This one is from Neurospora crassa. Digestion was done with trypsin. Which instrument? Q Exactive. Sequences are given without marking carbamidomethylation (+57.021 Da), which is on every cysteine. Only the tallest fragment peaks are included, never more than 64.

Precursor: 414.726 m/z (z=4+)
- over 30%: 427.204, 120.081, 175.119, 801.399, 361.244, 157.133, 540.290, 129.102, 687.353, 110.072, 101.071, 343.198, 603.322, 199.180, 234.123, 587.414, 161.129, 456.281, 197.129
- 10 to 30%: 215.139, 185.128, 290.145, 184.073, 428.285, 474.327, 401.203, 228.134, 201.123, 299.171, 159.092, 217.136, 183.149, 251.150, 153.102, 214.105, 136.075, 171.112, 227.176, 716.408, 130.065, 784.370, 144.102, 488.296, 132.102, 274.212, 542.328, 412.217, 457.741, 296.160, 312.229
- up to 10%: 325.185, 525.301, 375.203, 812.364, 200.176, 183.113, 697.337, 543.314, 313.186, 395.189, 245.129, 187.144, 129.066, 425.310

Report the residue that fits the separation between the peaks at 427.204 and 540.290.
Peak-to-peak difference 113.086; matches leucine or isoleucine (L/I), residue mass 113.084.

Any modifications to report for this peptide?
None.

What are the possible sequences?
KVDLSQAINFLHDR
Confidence in the match: very high

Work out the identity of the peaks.
imm(Q) (101.07) | imm(H) (110.07) | imm(F) (120.08) | internal-AI-CO (157.13) | y1 (175.12) | internal-LS-H2O (183.11) | internal-AI (185.13) | a2 (200.18) | internal-LS (201.12) | y3²⁺ (214.11) | internal-IN (228.13) | internal-LH (251.15) | y2 (290.15) | internal-AIN (299.17) | internal-QAI (313.19) | b3-H2O (325.19) | b3 (343.20) | internal-INF (375.20) | y6²⁺ (401.20) | y3 (427.20) | a4 (428.29) | b4 (456.28) | y7²⁺ (457.74) | b5-H2O (525.30) | y4 (540.29) | b5 (543.31) | y5 (687.35) | y6-NH3 (784.37) | y6 (801.40)

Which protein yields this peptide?
WD domain-containing protein (NCU03051, Q7SCL0), residues 258 to 271.

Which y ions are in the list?
y1, y2, y3, y4, y5, y6 and y7.

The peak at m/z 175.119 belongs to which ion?
The m/z 175.119 peak is y1, meaning the last residue (R), charge 1+.

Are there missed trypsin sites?
After K1; 1 in total.